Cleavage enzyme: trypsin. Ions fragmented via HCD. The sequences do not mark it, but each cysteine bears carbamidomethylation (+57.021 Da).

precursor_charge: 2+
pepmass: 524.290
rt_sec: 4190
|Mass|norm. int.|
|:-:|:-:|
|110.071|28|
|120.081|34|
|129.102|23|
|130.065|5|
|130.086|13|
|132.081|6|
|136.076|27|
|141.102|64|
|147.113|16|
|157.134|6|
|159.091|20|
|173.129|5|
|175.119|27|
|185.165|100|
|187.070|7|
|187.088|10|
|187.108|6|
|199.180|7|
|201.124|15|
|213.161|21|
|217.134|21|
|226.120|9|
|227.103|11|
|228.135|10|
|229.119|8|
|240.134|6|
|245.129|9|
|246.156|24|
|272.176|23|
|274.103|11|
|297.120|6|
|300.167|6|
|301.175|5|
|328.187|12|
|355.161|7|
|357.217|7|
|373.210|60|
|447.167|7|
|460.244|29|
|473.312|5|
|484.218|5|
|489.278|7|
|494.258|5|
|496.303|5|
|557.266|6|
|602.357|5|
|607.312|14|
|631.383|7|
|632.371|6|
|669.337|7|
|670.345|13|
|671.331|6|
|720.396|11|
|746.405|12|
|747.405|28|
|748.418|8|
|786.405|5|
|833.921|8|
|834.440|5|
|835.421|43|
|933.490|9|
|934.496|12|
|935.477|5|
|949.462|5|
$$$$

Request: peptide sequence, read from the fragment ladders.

A precursor at m/z 524.290 with charge 2+ means a neutral mass of 1046.565 Da.

y ions read from the C-terminal end; the starting point is water plus a proton (19.018):
y1 147.113: +128.095 = K
y3 373.210: +226.097 = a mass that would fit E + P
y4 460.244: +87.034 = S
y5 607.312: +147.068 = F
y6 720.396: +113.084 = L/I
y7 835.421: +115.025 = D
y8 934.496: +99.075 = V
What remains between the final y ion and the whole peptide (MH+)? 113.08 = L/I

b ladder (N-terminus first), start = proton (1.007):
b2 213.161: +212.154 = a mass that would fit L/I + V
b3 328.187: +115.026 = D

Combined: LVDLFS[226.097 Da]K. These steps give only the mass of each gap. I and L are not distinguished.

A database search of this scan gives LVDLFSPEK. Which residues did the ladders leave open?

226.097: PE, 226.095 by calculation
Peptide mass: 1046.565 Da (calculated).

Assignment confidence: 0.99
Marked peaks: {"Imm-F": 120.081, "y1-H2O+": 129.102, "y1-NH3+": 130.086, "y1+": 147.113, "a2+": 185.165, "b2+": 213.161, "b3+": 328.187, "y3+": 373.210, "y4+": 460.244, "y5+": 607.312, "y6+": 720.396, "y7+": 835.421, "y8+": 934.496}